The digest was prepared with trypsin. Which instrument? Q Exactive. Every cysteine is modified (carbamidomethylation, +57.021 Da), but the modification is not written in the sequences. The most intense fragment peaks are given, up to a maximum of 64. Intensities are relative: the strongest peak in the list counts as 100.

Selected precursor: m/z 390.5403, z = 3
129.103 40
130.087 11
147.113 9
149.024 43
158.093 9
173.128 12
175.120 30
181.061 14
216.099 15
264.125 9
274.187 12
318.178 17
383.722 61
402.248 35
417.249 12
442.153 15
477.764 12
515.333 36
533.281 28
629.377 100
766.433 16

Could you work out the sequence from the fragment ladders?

The precursor appears at m/z 390.5403 with charge 3+; its neutral mass is 1168.599 Da.

y-ion series, C-terminus onward, starting at 19.018 (water plus a proton):
y1 175.120: +156.102 = R
y2 274.187: +99.067 = V
y3 402.248: +128.061 = Q
y4 515.333: +113.085 = L/I
y5 629.377: +114.044 = N
y6 766.433: +137.056 = H
The last y ion falls 403.17 short of MH+, which corresponds to a stretch that the mass alone does not identify

So far the sequence reads [403.17]HNLQVR, with masses in place of the unread parts. Leu and Ile weigh the same, so both are written L.

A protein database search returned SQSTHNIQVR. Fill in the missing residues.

SQST weighs 403.170, for the gap of 403.17.
Total: 1168.595 Da calculated, 1168.599 Da from the precursor.

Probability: 99%
Identified fragments: {"y1-NH3": 158.093, "y1": 175.120, "b2": 216.099, "y2": 274.187, "y6++": 383.722, "y3": 402.248, "y8++": 477.764, "y4": 515.333, "y9-NH3++": 533.281, "y5": 629.377, "y6": 766.433}